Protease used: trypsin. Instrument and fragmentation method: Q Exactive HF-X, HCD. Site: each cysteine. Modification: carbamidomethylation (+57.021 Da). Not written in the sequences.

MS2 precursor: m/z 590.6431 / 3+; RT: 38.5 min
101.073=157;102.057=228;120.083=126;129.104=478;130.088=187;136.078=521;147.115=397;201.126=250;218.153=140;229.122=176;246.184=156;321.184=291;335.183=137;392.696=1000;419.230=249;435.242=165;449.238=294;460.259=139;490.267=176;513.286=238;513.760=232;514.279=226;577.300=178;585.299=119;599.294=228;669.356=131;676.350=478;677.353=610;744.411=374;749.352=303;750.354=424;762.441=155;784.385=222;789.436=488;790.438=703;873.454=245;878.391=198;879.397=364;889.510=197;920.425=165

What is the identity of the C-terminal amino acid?
Lysine (K)

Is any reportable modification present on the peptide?
Nope.

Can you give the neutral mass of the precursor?
1768.907 Da, from (m/z − 1.00728) × 3.

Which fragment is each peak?
147.12,y1
218.15,y2
460.26,y4
744.41,y7
873.45,y8
229.12,b2
669.36,b5
335.18,b5(2+)
784.39,b6
392.70,b6(2+)
449.24,b7(2+)
513.76,b8(2+)
599.29,b10(2+)
129.10,y1-18
130.09,y1-17
201.13,a2
101.07,Q immonium
102.06,E immonium
120.08,F immonium

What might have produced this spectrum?
IDRFHDLEGNLNQAK (confident)